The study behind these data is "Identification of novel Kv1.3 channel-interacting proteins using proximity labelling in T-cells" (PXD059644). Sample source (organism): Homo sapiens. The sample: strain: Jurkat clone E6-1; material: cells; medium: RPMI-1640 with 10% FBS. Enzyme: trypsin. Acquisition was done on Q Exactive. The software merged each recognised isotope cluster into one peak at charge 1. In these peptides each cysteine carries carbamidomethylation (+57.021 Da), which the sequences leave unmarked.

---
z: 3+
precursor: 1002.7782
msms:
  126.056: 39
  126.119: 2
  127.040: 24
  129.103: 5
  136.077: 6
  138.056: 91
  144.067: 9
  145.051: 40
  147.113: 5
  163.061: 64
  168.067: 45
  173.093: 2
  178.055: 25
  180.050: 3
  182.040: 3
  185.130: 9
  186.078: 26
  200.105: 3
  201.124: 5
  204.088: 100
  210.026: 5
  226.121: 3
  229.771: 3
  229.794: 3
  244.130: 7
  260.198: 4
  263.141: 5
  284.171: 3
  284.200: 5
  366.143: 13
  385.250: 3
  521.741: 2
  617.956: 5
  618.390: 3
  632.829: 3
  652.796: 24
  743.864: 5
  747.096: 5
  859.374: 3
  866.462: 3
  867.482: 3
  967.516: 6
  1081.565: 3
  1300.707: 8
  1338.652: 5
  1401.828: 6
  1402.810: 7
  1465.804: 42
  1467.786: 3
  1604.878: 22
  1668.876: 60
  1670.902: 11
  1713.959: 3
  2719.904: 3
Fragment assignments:
* 129.103 = y1-H2O
* 138.056 = HexNAc fragment
* 144.067 = HexNAc fragment
* 147.113 = y1
* 168.067 = HexNAc-2H2O
* 185.130 = b2
* 186.078 = HexNAc-H2O
* 201.124 = internal VT
* 204.088 = HexNAc
* 260.198 = y2
* 284.200 = b3
* 366.143 = HexHexNAc
* 385.250 = b4
* 618.390 = y6
* 632.829 = y12-NH3(2+)
* 866.462 = y8
* 967.516 = y9
* 1081.565 = y10
* 1465.804 = Y0
* 1668.876 = Y1
Suggested sequence: LAVTN[Glycan:HexNAc2Hex7]TTM[Oxidation]TGTVLK
Match probability: 0.90
Lower-ranked matches: -
Modified residues: an N-glycan of composition HexNAc2Hex7 on N5 and oxidation on M8
Theoretical neutral mass: 3005.3143 Da
Intensity explained: 55%
Taxon: Homo sapiens
Residues whose order the peaks leave open: L1-A2, T7-M8, T9-V12